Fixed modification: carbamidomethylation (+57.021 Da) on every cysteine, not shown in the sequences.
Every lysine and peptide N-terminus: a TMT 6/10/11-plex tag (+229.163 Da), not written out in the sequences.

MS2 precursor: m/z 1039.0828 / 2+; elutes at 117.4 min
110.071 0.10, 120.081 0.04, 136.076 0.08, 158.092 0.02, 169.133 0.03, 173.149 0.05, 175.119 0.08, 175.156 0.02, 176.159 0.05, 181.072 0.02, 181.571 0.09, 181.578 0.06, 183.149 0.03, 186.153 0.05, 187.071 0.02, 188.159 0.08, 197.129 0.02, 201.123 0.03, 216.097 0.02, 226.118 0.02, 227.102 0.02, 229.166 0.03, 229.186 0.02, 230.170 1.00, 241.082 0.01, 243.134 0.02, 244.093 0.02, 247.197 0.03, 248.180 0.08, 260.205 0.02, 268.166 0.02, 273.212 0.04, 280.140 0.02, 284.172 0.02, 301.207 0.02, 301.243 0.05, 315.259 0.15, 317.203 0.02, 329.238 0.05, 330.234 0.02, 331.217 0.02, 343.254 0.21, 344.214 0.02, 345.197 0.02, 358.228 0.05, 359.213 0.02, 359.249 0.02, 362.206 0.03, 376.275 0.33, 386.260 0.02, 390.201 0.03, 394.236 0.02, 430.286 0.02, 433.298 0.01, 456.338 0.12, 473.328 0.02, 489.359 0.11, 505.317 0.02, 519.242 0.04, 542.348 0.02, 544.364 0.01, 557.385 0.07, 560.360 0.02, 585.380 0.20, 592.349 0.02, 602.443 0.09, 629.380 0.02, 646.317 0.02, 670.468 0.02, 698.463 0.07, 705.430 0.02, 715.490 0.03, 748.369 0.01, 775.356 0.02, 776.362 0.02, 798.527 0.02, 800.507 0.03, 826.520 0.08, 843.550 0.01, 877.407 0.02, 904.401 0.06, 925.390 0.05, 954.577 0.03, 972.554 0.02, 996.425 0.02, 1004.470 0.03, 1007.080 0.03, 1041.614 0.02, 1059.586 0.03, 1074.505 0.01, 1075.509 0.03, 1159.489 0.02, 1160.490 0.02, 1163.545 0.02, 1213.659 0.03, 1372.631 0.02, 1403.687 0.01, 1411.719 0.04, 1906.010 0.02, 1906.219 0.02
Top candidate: ILELQQSGDM(ox)DILK, 0.99
Theoretical neutral mass: 2076.1542 Da
Precursor error: -1.5 ppm
Cleavages seen: 11 of 13
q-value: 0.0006
From protein: Glutamate receptor ionotropic, delta-2 (Grid2, Q61625)
Precursor neutral mass: 2076.151 Da
Order not fixed by the main ion series: G8-D9, M10-D11
Fragment annotation: 230.170 cleaved tag; 315.259 a1+; 343.254 b1+; 359.249 y1-NH3+; 376.275 y1+; 456.338 b2+; 489.359 y2+; 557.385 a3+; 585.380 b3+; 602.443 y3+; 670.468 a4+; 698.463 b4+; 798.527 a5+; 800.507 y5-CH4SO+; 826.520 b5+; 954.577 b6+; 972.554 y7-CH4SO+; 1007.080 precursor-CH4SO++; 1041.614 b7+; 1059.586 y8-CH4SO+; 1213.659 b9+; 1411.719 b11-CH4SO+
Probably co-isolated: QCQEEVASLQAILK (2+), giving 646.317 b3+; 775.356 b4+; 904.401 b5+; 1074.505 b7+

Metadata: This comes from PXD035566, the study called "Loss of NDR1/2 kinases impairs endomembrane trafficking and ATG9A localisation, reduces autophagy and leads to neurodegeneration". Sample source (organism): Mus musculus. Experimental condition: strain: C57BL/6J background; material: hippocampus; time: postnatal day 20; extract: total proteome (phospho-enrichment flow-through), high-pH reversed-phase fraction; tmt mix: 5 control and 5 Ndr1/2 double knockout hippocampi; fraction: high-pH fraction 4. The digesting enzyme was trypsin. Tandem mass spectra were obtained on Orbitrap Eclipse by means of HCD fragmentation.